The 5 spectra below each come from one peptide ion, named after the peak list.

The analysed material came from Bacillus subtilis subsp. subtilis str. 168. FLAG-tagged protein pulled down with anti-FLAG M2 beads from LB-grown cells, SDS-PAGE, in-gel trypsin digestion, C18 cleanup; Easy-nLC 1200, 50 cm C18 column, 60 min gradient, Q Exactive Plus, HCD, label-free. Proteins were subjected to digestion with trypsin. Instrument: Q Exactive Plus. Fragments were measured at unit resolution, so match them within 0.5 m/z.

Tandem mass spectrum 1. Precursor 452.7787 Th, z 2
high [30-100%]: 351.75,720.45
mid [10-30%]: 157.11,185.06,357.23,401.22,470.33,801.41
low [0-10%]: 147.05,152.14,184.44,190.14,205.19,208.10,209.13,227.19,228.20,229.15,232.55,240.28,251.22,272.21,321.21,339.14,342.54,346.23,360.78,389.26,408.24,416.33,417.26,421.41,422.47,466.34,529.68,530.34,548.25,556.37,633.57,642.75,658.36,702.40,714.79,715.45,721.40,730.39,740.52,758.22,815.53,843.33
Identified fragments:
y1 +K 147.05
y3 +PL 357.23
y4 +L 470.33
y5 +Y 633.57
y6 +S 720.45
y6^2+ 360.78
b2 +AL 185.06
b5 +SYL 548.25
y3-H2O 339.14
y6-H2O 702.40
y6-H2O^2+ 351.75
y7-H2O^2+ 408.24
b5-H2O 530.34
b7-H2O 740.52
a2 157.11
a7 730.39
y6 13C 721.40
Putative IDs: {"ALSYLPLK": "99%"}
Modified residues: none; Precursor mass error: -0.1 ppm; Explained intensity: 69%

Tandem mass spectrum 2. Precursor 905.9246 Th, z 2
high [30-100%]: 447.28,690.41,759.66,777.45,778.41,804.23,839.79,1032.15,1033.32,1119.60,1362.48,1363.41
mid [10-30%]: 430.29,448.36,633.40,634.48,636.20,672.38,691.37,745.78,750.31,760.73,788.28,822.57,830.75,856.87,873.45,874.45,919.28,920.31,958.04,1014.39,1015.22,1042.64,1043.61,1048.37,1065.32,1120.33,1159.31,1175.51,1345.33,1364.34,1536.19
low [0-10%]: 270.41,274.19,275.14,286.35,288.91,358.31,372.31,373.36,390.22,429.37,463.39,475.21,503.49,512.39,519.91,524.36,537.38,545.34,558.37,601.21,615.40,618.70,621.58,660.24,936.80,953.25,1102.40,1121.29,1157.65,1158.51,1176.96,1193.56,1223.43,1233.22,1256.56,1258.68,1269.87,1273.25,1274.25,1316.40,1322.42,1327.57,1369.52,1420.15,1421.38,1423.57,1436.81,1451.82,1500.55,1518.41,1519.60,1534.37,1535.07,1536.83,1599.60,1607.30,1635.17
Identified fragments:
y4 390.22
y6 +EN 633.40
y7 +G 690.41
b4 447.28
b7 +MIM 822.57
y4-H2O 372.31
y4-NH3 373.36
y6-H2O 615.40
y7-H2O 672.38
y9-NH3 873.45
b4-H2O 429.37
b4 13C 448.36
Putative IDs: {"VTMDMIMVSLGENGEGK": "95%"}
Modified residues: none; Precursor mass error: +2.0 ppm; Explained intensity: 13%; Protein match: Alanine racemase 2 (alr2, P94494); Residues: 318-334; Species: Bacillus subtilis

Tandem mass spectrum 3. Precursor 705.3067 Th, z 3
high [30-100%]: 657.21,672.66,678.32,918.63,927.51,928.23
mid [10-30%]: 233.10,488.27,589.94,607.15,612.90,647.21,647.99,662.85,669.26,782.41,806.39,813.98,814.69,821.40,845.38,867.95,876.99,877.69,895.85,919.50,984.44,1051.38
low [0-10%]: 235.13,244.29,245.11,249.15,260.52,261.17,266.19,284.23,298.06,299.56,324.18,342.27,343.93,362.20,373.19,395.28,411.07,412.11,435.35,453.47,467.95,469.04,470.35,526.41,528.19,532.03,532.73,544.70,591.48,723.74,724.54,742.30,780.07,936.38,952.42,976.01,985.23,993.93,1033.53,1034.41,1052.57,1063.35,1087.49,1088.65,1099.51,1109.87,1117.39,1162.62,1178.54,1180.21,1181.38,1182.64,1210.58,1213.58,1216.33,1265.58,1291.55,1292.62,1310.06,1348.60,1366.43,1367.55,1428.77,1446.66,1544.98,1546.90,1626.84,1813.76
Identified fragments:
y4 488.27
y7 +M[Oxidation]AD 821.40
y8 +D 936.38
y9 +D 1051.38
y9^2+ 526.41
y13^2+ 780.07
y15^2+ +GH 876.99
y16^2+ +T 927.51
b2 +M[Oxidation]L 261.17
b3 +T 362.20
b6 +GHI 669.26
b7 +H 806.39
b8^2+ +Q 467.95
b9 +E 1063.35
b10 +D 1178.54
b10^2+ 589.94
b11^2+ +D 647.21
b14^2+ +M[Oxidation]AD 813.98
y2-H2O 266.19
y4-H2O 470.35
y11-NH3 1291.55
y15-H2O^2+ 867.95
y16-H2O^2+ 918.63
a2 233.10
y9 13C 1052.57
y11-NH3 13C 1292.62
Putative IDs: {"M[Oxidation]LTGHIHQEDDM[Oxidation]ADGFHK": "99%"}
Modified residues: oxidation on M1 and oxidation on M12; Precursor mass error: -0.5 ppm; Explained intensity: 36%; Protein match: DNA-binding transcriptional activator AdeR (adeR, P71073); Residues: 176-193; Species: Bacillus subtilis

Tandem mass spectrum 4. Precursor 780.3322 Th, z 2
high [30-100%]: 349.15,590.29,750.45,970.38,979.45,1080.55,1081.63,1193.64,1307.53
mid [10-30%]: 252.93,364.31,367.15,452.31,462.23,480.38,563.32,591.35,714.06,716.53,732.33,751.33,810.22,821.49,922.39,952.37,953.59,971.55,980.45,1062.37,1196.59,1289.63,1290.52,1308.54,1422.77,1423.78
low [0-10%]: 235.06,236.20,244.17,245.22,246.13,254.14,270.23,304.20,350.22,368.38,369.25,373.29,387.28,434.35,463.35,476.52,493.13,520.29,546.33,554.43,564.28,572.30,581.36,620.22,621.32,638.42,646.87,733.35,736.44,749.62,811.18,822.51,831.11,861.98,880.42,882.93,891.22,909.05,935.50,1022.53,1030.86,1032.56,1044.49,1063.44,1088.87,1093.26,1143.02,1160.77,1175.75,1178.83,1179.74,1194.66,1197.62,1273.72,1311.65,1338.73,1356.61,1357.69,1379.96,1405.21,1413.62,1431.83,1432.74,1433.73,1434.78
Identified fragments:
y3 +C[Carbamidomethyl]GK 364.31
y4 +E 493.13
y5 +P 590.29
y6 +C[Carbamidomethyl] 750.45
y7 +A 821.49
y8 +T 922.39
y9 +G 979.45
y10 +T 1080.55
y11 +I 1193.64
y12 +N 1307.53
y13 +D 1422.77
b2 +HD 252.93
b3 +N 367.15
b4 +I 480.38
b5 +T 581.36
b6 +G 638.42
b8 +TA 810.22
b9 +C[Carbamidomethyl] 970.38
b11 +PE 1196.59
b12 +C[Carbamidomethyl] 1356.61
b13 +G 1413.62
y5-H2O 572.30
y6-H2O 732.33
y12-H2O 1289.63
y12-NH3 1290.52
b2-H2O 235.06
b3-H2O 349.15
b4-H2O 462.23
b5-H2O 563.32
b6-H2O 620.22
b9-H2O 952.37
b12-H2O 1338.73
a4 452.31
y5 13C 591.35
y6 13C 751.33
b8 13C 811.18
y7 13C 822.51
b9 13C 971.55
y9 13C 980.45
y10 13C 1081.63
y11 13C 1194.66
b11 13C 1197.62
y12 13C 1308.54
b12 13C 1357.69
y13 13C 1423.78
Putative IDs: {"HDNITGTAC[Carbamidomethyl]PEC[Carbamidomethyl]GK": "99%"}
Modified residues: carbamidomethylation on C9 and carbamidomethylation on C12; Precursor mass error: -0.4 ppm; Explained intensity: 78%; Protein match: DNA topoisomerase 3 (topB, P96583); Residues: 605-618; Species: Bacillus subtilis

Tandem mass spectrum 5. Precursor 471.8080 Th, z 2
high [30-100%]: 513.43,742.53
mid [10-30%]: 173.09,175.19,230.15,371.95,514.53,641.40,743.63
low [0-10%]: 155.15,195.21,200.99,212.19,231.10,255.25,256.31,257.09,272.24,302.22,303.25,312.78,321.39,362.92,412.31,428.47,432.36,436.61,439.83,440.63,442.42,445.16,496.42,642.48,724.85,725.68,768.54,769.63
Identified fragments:
y1 +R 175.19
y4 +PLK 513.43
y5 +K 641.40
y5^2+ 321.39
y6 +T 742.53
y6^2+ 371.95
y7^2+ +I 428.47
b3 +SIT 302.22
b7 768.54
y4-NH3 496.42
y6-H2O^2+ 362.92
a2 173.09
y4 13C 514.53
y5 13C 642.48
y6 13C 743.63
b7 13C 769.63
Putative IDs: {"SITKPLKR": "99%"}
Modified residues: none; Precursor mass error: -0.8 ppm; Explained intensity: 83%; Protein match: Methyl-accepting chemotaxis protein McpB (mcpB, P39215); Residues: 305-312; Species: Bacillus subtilis